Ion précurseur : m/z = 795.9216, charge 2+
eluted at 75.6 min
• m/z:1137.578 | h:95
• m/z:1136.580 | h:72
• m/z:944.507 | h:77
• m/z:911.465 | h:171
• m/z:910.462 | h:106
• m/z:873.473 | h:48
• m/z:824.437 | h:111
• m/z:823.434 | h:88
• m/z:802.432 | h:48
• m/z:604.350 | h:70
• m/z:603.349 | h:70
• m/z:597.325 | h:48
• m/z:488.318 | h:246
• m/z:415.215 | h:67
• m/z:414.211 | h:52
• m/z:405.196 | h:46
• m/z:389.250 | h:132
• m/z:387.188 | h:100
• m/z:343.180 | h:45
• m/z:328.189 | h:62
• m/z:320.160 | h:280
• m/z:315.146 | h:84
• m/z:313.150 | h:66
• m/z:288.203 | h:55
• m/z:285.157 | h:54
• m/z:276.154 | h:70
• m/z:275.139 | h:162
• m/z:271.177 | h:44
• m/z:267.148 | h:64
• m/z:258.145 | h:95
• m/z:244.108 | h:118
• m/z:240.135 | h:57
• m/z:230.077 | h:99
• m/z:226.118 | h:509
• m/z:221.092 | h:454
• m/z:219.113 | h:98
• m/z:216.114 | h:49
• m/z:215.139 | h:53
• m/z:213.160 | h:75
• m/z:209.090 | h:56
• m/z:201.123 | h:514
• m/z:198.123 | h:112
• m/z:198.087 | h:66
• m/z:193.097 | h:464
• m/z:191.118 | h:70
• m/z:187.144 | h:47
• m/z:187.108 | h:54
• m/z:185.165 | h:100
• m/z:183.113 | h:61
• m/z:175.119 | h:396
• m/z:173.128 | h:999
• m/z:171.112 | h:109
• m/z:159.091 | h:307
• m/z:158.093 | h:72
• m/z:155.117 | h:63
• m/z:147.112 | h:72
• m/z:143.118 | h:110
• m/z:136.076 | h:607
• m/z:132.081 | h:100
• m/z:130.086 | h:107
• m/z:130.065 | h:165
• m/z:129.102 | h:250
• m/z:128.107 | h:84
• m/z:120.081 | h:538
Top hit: GYVLDVAAVNALEEK 99%
PTMs: none; Calculated monoisotopic mass: 1589.8301 Da; Mass error: -0.9 ppm; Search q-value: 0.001; Observed mass: 1589.829 Da; Residues whose order the peaks leave open: G1-Y2, L4-V6, V9-L12
Assigned peaks: 136.076 (immonium Y) | 193.097 (a2) | 221.092 (b2) | 320.160 (b3) | 129.102 (y1-H2O) | 130.086 (y1-NH3) | 387.188 (y3-H2O) | 258.145 (y2-H2O) | 944.507 (y9) | 147.112 (y1) | 276.154 (y2) | 328.189 (internal VLD) | 285.157 (internal AVN) | 802.432 (y7) | 873.473 (y8) | 405.196 (y3)

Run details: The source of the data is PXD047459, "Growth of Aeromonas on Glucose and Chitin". The study's record names Aeromonas bestiarum and Aeromonas rivuli. The sample: strain: DSM 13956; material: culture supernatant (secretome); medium: M9 minimal medium with amorphous chitin 0.5 g/L. Proteins were subjected to digestion with trypsin. The spectra come from Q Exactive HF, and fragmentation was by HCD.